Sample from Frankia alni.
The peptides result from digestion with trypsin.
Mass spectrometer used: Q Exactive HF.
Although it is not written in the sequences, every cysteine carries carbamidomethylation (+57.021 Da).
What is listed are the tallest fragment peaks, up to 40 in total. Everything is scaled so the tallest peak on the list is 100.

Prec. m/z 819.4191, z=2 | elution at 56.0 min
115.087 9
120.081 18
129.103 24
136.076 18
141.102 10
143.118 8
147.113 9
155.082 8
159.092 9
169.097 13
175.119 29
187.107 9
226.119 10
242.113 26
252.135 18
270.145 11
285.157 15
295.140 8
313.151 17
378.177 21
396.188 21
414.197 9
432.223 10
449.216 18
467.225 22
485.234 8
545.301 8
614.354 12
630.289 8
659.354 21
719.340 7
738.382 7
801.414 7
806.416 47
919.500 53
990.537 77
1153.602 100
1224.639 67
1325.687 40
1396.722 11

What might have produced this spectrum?
SGPATAYALFNLQER - 99%

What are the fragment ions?
  120.081 imm F
  136.076 imm Y
  141.102 internal PA-CO
  155.082 internal GP
  169.097 internal PA
  175.119 y1
  226.119 internal GPA
  242.113 b3
  252.135 internal PAT-H2O
  270.145 internal PAT
  285.157 a4
  295.140 b4-H2O
  313.151 b4
  396.188 b5-H2O
  414.197 b5
  432.223 y3
  467.225 b6-H2O
  485.234 b6
  545.301 y4
  630.289 b7-H2O
  659.354 y5
  719.340 b8
  738.382 y13-H2O++
  806.416 y6
  919.500 y7
  990.537 y8
  1153.602 y9
  1224.639 y10
  1325.687 y11
  1396.722 y12

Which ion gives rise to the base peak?
What appears at m/z 1153.602 is y9, namely the last 9 residues (YALFNLQER), charge 1+.